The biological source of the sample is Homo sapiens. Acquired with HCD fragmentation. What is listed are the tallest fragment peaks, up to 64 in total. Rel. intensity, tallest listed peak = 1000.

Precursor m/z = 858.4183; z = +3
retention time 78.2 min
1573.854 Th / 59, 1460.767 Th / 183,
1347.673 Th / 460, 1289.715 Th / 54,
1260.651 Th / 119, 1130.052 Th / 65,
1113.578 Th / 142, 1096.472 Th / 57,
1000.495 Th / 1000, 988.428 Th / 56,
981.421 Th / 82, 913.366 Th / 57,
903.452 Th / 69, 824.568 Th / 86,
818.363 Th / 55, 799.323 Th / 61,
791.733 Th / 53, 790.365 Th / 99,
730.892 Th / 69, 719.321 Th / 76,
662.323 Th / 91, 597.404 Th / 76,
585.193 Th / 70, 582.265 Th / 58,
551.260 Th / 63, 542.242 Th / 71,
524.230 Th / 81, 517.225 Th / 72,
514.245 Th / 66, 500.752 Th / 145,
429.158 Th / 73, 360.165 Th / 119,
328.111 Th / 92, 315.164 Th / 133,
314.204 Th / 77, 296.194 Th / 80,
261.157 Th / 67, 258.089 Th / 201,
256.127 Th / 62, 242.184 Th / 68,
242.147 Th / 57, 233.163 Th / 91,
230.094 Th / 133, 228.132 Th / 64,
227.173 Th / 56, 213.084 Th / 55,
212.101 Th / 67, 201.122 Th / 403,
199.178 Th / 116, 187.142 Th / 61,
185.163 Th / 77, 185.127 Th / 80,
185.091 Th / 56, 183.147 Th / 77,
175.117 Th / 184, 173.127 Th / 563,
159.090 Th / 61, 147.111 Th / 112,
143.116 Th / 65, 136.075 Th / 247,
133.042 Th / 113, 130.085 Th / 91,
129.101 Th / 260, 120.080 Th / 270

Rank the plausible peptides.
TVNPC[Carbamidomethyl]PDDTLISFLPLAHMFER (near certain, 99%)

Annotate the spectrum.
1000.495 [y8], 173.127 [a2], 1347.673 [y11], 201.122 [b2], 120.080 [immonium F], 258.089 [internal-PC[Carbamidomethyl]], 175.117 [y1], 1460.767 [y12], 500.752 [y8++], 1113.578 [y9], 315.164 [b3], 230.094 [internal-PC[Carbamidomethyl]-CO], 360.165 [y5++], 1260.651 [y10], 199.178 [internal-LI-CO], 133.042 [immonium C(cam)], 790.365 [y6], 328.111 [internal-PDD], 233.163 [internal-FL-CO], 185.127 [internal-LA], 296.194 [internal-LIS-H2O], 314.204 [internal-LIS], 719.321 [y5], 429.158 [internal-PDDT], 542.242 [internal-PDDTL], 585.193 [internal-PC[Carbamidomethyl]PDD], 730.892 [y12++], 903.452 [y7], 261.157 [internal-FL], 212.101 [internal-NP], 1130.052 [y19++], 1573.854 [y13], 582.265 [y4], 1096.472 [b10-NH3], 185.091 [internal-PD-CO], 227.173 [internal-LI], 213.084 [internal-PD]

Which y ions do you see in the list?
y1, y4, y5, y6, y7, y8, y9, y10, y11, y12, y13 and y19.

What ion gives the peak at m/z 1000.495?
The peak at m/z 1000.495 comes from y8, that is, the last 8 residues (PLAHMFER), charge 1+.

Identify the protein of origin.
Long-chain-fatty-acid--CoA ligase 1 (ACSL1, P33121), residues 307 to 328.